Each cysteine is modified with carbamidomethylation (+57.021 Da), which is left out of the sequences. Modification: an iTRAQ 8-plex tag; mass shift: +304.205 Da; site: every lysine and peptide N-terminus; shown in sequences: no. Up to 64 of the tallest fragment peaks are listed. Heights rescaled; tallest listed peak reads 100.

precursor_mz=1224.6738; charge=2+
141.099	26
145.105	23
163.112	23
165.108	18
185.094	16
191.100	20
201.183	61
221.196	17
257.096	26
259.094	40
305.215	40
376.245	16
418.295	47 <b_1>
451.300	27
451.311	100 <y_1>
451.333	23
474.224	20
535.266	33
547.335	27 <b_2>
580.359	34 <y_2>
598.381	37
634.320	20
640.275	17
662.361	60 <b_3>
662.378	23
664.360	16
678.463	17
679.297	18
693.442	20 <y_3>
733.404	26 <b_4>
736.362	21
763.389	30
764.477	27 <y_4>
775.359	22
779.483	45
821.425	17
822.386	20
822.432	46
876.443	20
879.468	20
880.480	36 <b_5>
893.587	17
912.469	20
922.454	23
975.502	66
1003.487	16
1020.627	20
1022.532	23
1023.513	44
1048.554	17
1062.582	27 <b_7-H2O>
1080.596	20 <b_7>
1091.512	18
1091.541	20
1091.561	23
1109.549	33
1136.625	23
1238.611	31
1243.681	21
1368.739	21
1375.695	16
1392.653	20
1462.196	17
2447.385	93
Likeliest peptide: LEDAFSLYEQAIAIEK (very high)
Modifications: only the fixed ones
Elemental formula: C98[13C]14H178N24[15N]2O34
Calculated monoisotopic mass: 2447.3409 Da
Share of listed intensity explained: 23%
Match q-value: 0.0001
Observed mass: 2447.333 Da
Residues the ladder does not order: S6-L7, Y8-I12

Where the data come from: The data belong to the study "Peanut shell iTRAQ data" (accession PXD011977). Species sampled: Arachis hypogaea. Proteolytic enzyme: trypsin. Data were collected on TripleTOF 5600.